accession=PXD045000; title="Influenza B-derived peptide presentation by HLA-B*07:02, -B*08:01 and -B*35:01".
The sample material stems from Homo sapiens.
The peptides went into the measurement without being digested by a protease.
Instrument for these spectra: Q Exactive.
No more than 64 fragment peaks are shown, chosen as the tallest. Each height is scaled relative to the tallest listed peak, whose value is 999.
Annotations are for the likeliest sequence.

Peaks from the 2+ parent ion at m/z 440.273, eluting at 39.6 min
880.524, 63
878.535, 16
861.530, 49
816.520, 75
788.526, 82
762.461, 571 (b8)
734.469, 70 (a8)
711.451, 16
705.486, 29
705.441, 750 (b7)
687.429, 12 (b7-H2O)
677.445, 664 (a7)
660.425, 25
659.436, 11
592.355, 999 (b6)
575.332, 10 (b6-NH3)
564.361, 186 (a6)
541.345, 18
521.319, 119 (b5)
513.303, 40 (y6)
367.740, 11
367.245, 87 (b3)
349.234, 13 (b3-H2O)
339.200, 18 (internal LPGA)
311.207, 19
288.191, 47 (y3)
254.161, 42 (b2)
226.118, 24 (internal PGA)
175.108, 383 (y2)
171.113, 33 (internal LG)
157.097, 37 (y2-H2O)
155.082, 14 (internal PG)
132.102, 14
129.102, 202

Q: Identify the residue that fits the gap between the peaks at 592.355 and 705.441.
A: A residue mass of 113.084, that of leucine or isoleucine (L/I), matches the observed gap of 113.086.

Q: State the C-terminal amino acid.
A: V (valine).

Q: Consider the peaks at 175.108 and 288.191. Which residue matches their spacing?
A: Subtraction gives 113.083, which matches the residue mass of leucine or isoleucine (L/I) (113.084).

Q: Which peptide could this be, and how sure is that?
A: {"RPLPGALGV": "99%"}

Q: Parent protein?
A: Transmembrane 9 superfamily member 3 (TM9SF3, Q9HD45), residues 2 to 10.

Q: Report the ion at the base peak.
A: The signal at m/z 592.355 is annotated b6: the first 6 residues (RPLPGA), charge 1+.

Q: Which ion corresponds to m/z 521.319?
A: The peak at m/z 521.319 is b5: the first 5 residues (RPLPG), charge 1+.